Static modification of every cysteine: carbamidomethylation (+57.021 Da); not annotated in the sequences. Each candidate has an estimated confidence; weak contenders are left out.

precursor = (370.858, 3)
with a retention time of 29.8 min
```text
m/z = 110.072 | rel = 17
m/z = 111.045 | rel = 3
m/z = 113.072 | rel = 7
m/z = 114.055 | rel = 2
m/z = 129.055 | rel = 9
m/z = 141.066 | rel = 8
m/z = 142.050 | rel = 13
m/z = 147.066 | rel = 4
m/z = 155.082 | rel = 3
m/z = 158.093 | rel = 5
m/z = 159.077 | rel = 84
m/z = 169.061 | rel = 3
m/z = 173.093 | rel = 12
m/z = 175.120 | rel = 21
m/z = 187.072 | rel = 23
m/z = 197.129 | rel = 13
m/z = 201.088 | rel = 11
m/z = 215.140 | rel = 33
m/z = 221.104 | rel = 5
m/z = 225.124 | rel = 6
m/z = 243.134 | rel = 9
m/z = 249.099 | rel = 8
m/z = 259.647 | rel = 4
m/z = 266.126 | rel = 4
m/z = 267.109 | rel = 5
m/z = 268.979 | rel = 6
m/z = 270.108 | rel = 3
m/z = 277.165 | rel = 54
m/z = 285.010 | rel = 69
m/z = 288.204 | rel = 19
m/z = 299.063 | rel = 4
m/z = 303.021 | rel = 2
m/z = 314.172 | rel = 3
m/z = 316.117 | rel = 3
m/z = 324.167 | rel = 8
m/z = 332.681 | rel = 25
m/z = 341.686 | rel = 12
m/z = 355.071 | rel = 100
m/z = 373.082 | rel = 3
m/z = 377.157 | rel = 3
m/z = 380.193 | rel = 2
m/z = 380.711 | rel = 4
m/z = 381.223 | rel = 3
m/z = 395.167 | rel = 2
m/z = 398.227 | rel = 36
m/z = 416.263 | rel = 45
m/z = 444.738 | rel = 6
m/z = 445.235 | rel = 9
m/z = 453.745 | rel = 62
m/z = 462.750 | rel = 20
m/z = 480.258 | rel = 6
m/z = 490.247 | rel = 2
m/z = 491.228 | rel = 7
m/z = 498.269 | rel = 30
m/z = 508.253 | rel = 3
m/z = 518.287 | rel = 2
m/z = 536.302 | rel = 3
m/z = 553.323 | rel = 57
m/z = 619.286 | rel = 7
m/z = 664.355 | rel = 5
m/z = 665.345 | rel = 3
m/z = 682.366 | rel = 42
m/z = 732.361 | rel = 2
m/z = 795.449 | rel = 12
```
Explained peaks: 175.120 is y1 | 288.204 is y2 | 416.263 is y3 | 553.323 is y4 | 277.165 is y4 2+ | 682.366 is y5 | 341.686 is y5 2+ | 795.449 is y6 | 398.227 is y6 2+ | 462.750 is y7 2+ | 498.269 is y8 2+ | 187.072 is b2 | 316.117 is b3 | 158.093 is y1-NH3 | 664.355 is y5-H2O | 665.345 is y5-NH3 | 332.681 is y5-H2O 2+ | 453.745 is y7-H2O 2+ | 169.061 is b2-H2O | 159.077 is a2 | 173.093 is int. AE-CO | 201.088 is int. AE | 215.140 is int. EL-CO | 225.124 is int. EL-H2O | 243.134 is int. EL | 249.099 is int. EH-H2O | 266.126 is int. HQ | 267.109 is int. EH | 314.172 is int. AEL | 377.157 is int. EHQ-H2O | 380.193 is int. LEH | 395.167 is int. EHQ | 508.253 is int. LEHQ | 110.072 is imm. H
Top hit: N(deam)AELEHQLR
Probability correct: 0.99
Mods: deamidation on N1
Formula: C46H75N15O17
Theoretical neutral mass: 1109.5465 Da
Matched intensity: 68%
Source protein: Homer protein homolog 3 (HOMER3, Q9NSC5)
Position in protein: 304-312
Stretches of unproven order: none

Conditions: Sample species: Homo sapiens. The digest was prepared with trypsin. Fragmentation by HCD.